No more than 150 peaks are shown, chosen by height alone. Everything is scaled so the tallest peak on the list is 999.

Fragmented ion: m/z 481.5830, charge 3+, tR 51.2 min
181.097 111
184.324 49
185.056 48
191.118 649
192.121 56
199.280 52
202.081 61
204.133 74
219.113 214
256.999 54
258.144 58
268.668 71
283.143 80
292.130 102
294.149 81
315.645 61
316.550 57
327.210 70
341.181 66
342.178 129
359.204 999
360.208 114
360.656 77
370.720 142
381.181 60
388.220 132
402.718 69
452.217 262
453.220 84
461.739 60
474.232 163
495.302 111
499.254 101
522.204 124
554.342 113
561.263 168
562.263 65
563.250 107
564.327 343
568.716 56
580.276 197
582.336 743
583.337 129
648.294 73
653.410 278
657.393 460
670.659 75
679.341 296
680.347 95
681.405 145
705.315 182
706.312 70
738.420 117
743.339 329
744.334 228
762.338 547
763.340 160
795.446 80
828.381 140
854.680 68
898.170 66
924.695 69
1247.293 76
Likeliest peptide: LRAPGSVGGSSDPSR
Reliability: 99%
Modified residues: none; Formula: C58H99N21O22; Calculated monoisotopic mass: 1441.7274 Da; Bonds covered: 8 of 14; Organism: Chlorobaculum tepidum; Measured neutral mass: 1441.727 Da; Stretches of unproven order: L1-G5, P13-R15
Peak labels: 202.08 -> internal GGS | 315.65 -> y6-18^2+ | 341.18 -> internal PGSV | 342.18 -> y3-17 | 359.20 -> y3 | 360.21 -> y3 isotope | 474.23 -> y4 | 495.30 -> b5 | 554.34 -> a6 | 561.26 -> y5 | 562.26 -> y5 isotope | 564.33 -> b6-18 | 582.34 -> b6 | 583.34 -> b6 isotope | 648.29 -> y6 | 653.41 -> a7 | 681.41 -> b7 | 705.32 -> y7 | 738.42 -> b8 | 762.34 -> y8 | 763.34 -> y8 isotope | 795.45 -> b9
Likely interfering peptide: AFYQASM[+15.9949]K (2+, m/z 481.23): 219.11 -> b2 | 294.15 -> y2 | 381.18 -> y3 | 452.22 -> y4 | 580.28 -> y5 | 743.34 -> y6

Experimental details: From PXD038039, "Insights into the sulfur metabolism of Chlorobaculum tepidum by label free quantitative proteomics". The analysed material came from Chlorobaculum tepidum TLS. Sample details: material: whole cell lysate; time: 20 hours post incubation. Proteolytic enzyme: trypsin. Spectra were acquired by HCD fragmentation.